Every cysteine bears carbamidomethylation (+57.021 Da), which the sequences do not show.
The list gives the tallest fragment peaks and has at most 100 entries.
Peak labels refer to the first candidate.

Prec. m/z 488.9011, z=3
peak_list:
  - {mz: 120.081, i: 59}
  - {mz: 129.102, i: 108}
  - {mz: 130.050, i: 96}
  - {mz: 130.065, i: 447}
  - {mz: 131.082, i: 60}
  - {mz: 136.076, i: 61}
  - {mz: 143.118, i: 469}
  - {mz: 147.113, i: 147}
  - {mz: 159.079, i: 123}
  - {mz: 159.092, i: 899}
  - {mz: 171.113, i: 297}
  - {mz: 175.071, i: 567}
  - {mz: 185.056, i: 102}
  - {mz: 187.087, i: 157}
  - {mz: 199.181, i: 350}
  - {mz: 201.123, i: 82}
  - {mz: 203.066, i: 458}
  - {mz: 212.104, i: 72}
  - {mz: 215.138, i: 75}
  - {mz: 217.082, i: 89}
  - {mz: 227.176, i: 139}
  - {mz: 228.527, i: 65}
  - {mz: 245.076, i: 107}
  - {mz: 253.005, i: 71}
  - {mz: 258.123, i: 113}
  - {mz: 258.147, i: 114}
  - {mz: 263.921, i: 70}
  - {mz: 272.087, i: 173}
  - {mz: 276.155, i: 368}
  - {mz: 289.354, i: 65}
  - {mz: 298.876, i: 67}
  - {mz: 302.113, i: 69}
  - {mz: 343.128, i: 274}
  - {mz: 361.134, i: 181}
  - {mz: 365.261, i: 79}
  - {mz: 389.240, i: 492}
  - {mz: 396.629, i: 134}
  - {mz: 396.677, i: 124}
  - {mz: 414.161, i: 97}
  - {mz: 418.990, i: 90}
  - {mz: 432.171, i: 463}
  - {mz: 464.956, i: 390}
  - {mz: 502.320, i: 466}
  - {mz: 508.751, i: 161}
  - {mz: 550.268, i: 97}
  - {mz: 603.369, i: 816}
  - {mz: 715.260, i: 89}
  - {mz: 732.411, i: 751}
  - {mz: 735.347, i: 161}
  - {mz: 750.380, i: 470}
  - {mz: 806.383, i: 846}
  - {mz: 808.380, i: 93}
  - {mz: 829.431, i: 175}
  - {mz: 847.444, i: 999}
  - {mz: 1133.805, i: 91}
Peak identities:
y1 +K	147.113
y2 +E	276.155
y3 +L	389.240
y4 +L	502.320
y5 +T	603.369
y6 +E	732.411
y7 +D	847.444
b2 +N[Deamidated]S	203.066
b4 +SA	361.134
b5 +A	432.171
y1-H2O	129.102
y2-H2O	258.147
y7-H2O	829.431
y8-NH3++	508.751
b2-H2O	185.056
b3-H2O	272.087
b4-H2O	343.128
b5-H2O	414.161
b7-H2O	715.260
a2	175.071
internal LL-CO	199.181
internal TL	215.138
internal DE-CO	217.082
internal LL	227.176
internal DE	245.076
internal AW	258.123
internal WD	302.113
imm(W)	159.092
Best candidate: N[Deamidated]SSAAWDETLLEK
Match confidence: very high, 99%
Calculated mass: 1463.6780 Da | Mass error: +2.4 ppm | Intensity explained: 65% | Species: Homo sapiens

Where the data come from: The biological material was derived from Homo sapiens. Digestion protease: trypsin. The data were collected using HCD fragmentation.